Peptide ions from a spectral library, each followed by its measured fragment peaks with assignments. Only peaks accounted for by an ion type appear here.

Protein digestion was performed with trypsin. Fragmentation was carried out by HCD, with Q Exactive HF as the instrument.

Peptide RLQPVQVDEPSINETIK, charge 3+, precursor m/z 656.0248
101.071 = 14 <imm. Q>
102.055 = 9 <imm. E>
130.086 = 4 <y1-NH3>
147.113 = 11 <y1>
169.134 = 16 <int. PV-CO>
197.128 = 3 <int. PV>
215.103 = 16 <int. VD>
245.077 = 21 <int. DE>
248.156 = 7 <b4^2>
297.689 = 18 <b5^2>
325.187 = 17 <int. QPV>
326.134 = 3 <int. VDE-H2O>
343.162 = 9 <int. QVD>
344.146 = 4 <int. VDE>
361.242 = 4 <y3>
361.719 = 18 <b6^2>
398.251 = 95 <b3>
451.253 = 72 <y8^2>
539.282 = 11 <int. PVQVD>
566.381 = 7 <a5>
594.373 = 64 <b5>
604.330 = 20 <y5>
694.433 = 4 <a6>
717.414 = 12 <y6>
722.431 = 67 <b6>
804.445 = 29 <y7>
821.507 = 16 <b7>
901.499 = 100 <y8>
936.527 = 38 <b8>
1012.533 = 3 <y9-H2O>
1030.541 = 14 <y9>
1037.576 = 8 <a9>
1065.567 = 39 <b9>
1127.562 = 4 <y10-H2O>
1145.564 = 25 <y10>
1244.634 = 7 <y11>
P(correct): 0.99